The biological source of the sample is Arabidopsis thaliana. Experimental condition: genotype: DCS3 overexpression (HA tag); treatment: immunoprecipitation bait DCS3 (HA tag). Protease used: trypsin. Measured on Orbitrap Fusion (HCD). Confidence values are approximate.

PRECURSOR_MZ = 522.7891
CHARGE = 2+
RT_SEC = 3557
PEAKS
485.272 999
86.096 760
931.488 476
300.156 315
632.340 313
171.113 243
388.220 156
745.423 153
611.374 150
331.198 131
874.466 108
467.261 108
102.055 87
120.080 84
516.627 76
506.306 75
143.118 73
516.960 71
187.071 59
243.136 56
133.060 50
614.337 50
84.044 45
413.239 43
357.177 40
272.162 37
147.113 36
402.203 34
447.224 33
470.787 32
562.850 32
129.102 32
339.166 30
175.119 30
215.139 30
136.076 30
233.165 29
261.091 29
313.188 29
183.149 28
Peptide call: IGELFPGPSK
Estimated probability: 99%
Modifications: none | Molecular formula: C49H77N11O14 | Theoretical neutral mass: 1043.5651 Da | Precursor error: -1.4 ppm | Explained intensity: 85% | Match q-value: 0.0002 | Protein's organism: Arabidopsis thaliana | Neutral mass: 1043.564 Da | Stretches of unproven order: P8-S9
Fragment annotation:
m/z 84.044: imm E-H2O
m/z 86.096: imm L/I
m/z 102.055: imm E
m/z 120.080: imm F
m/z 129.102: y1-H2O
m/z 143.118: a2
m/z 147.113: y1
m/z 171.113: b2
m/z 187.071: int(GE)
m/z 243.136: y5++
m/z 272.162: a3
m/z 300.156: b3
m/z 313.188: y3-H2O
m/z 331.198: y3
m/z 339.166: int(PGPS)
m/z 388.220: y4
m/z 413.239: b4
m/z 447.224: int(GELF)
m/z 467.261: y5-H2O
m/z 485.272: y5
m/z 632.340: y6
m/z 745.423: y7
m/z 874.466: y8
m/z 931.488: y9